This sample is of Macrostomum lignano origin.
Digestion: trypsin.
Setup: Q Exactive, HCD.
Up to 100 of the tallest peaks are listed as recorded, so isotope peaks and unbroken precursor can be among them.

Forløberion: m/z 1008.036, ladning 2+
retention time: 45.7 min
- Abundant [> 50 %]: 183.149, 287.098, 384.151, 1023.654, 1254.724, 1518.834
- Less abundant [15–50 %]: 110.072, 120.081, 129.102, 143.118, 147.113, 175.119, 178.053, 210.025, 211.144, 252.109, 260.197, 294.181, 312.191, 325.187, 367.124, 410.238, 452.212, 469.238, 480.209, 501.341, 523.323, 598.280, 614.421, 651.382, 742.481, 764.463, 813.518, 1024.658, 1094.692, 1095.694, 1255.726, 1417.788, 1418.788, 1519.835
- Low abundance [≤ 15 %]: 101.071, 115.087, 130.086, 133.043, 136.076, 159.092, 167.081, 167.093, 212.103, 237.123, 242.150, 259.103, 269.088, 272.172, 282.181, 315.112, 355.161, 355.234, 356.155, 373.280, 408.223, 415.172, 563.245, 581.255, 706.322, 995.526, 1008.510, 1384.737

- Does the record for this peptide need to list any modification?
  Yes, as follows: carbamidomethylation on C8.

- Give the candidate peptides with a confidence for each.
  GDNPITYC[+57.0215]APLAQLQLLK
Confidence: 0.99

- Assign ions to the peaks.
  y1 = 147.113, y2 = 260.197, y3 = 373.280, y4 = 501.341, y5 = 614.421, y6 = 742.481, y7 = 813.518, y9 = 1023.654, y10 = 1094.692, y11 = 1254.724, y12 = 1417.788, y13 = 1518.834, b3 = 287.098, b4 = 384.151, b6 = 598.280, y1-H2O = 129.102, y1-NH3 = 130.086, b3-H2O = 269.088, b4-NH3 = 367.124, b5-NH3 = 480.209, b6-NH3 = 581.255, a3 = 259.103, a4 = 356.155, int. PI-CO = 183.149, int. PI = 211.144, int. NP = 212.103, int. QL = 242.150, int. APL = 282.181, int. PIT-H2O = 294.181, int. PIT = 312.191, int. NPI = 325.187, int. LQL = 355.234, int. PLAQ = 410.238, int. PLAQL = 523.323, int. PLAQLQ = 651.382, int. PITYC[+57.0215]A = 706.322, imm Q = 101.071, imm C(cam) = 133.043, imm Y = 136.076, y9 M+1 = 1024.658, y10 M+1 = 1095.694, y11 M+1 = 1255.726, y12 M+1 = 1418.788, y13 M+1 = 1519.835

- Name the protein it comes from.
  Cubilin (A0A1I8IDT4), residues 1314 to 1331; it is shared, with other genes numbering 3.

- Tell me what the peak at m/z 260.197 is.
  m/z 260.197 is labelled y2, which refers to the last 2 residues (LK), charge 1+.

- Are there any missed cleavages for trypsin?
  It has none.